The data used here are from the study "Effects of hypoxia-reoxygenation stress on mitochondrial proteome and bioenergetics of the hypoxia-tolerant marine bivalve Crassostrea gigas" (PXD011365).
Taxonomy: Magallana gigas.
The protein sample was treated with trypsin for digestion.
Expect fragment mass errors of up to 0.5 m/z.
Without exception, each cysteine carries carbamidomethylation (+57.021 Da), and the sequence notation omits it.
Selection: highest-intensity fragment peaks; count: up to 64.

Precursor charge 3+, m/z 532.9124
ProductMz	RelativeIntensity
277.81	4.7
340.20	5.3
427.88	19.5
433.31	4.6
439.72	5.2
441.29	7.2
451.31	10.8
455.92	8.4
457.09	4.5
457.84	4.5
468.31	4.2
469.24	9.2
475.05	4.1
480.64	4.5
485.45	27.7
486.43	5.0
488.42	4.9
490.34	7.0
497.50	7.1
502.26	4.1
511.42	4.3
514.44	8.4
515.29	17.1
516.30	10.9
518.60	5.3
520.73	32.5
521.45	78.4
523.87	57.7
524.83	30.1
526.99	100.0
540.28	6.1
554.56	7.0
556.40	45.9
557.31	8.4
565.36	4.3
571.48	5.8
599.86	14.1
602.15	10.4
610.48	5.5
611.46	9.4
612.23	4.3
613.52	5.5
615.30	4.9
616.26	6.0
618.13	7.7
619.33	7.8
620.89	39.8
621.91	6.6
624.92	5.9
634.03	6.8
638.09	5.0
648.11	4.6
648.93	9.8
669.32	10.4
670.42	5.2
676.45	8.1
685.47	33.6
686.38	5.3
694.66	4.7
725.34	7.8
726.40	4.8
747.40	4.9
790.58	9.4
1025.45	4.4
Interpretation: QVEEAADNADIHER (0.99)
Mods: none
Elemental formula: C64H101N21O27
Calculated monoisotopic mass: 1595.7176 Da
Error: -1.4 ppm
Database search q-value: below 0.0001
Neutral mass: 1595.715 Da
Explained peaks:
  526.99 precursor-18^3
  556.40 y10^2
  620.89 y11^2
  685.47 y12^2
  520.73 y9^2
  485.45 y8^2
  427.88 y7^2
  669.32 y5
  469.24 b4-17
  455.92 b9-18^2
  676.45 y12-18^2
  441.29 y3
  670.42 y5 isotope
  468.31 b4-18